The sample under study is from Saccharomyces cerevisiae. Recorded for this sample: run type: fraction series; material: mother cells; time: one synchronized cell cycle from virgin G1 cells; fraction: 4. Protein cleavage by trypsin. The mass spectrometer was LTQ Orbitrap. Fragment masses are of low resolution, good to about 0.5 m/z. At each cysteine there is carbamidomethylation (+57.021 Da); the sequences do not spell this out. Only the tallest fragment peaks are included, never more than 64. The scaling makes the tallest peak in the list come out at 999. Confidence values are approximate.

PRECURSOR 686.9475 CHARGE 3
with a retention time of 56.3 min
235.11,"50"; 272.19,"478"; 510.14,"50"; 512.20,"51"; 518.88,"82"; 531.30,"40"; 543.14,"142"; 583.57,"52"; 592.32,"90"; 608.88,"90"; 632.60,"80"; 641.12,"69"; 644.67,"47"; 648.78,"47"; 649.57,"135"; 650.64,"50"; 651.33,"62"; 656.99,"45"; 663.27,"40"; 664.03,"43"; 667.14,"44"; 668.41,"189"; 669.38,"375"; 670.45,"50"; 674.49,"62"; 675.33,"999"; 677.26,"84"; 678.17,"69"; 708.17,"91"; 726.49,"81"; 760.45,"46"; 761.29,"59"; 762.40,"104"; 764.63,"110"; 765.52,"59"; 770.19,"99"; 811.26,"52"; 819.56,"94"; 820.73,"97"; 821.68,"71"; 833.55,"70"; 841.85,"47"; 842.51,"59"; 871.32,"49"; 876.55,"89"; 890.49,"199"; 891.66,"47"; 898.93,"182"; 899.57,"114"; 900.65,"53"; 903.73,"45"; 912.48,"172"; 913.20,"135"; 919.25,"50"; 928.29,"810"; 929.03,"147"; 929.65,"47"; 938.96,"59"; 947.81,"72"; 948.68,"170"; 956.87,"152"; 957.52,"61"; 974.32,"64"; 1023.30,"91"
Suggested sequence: DFNYHCGECNSTQDAIK, 0.99
Molecular formula: C84H123N25O32S2
Precursor mass error: -0.0 ppm
Intensity explained: 28%
Backbone bonds with an ion: 9 of 16
Protein match: Ubiquitin carboxyl-terminal hydrolase 8 (UBP8, P50102)
Organism: Saccharomyces cerevisiae
Residues the ladder does not order: D1-F2, C6-E8, T12-I16
What each peak is:
235.11	a(2)
518.88	y(9) 2+
592.32	b(9) 2+
649.57	b(10) 2+
675.33	y(6)
677.26	b(5)
760.45	y(13) 2+
762.40	y(7)
841.85	y(14) 2+
876.55	y(8)
898.93	y(15) 2+
956.87	b(16) 2+
1023.30	b(8)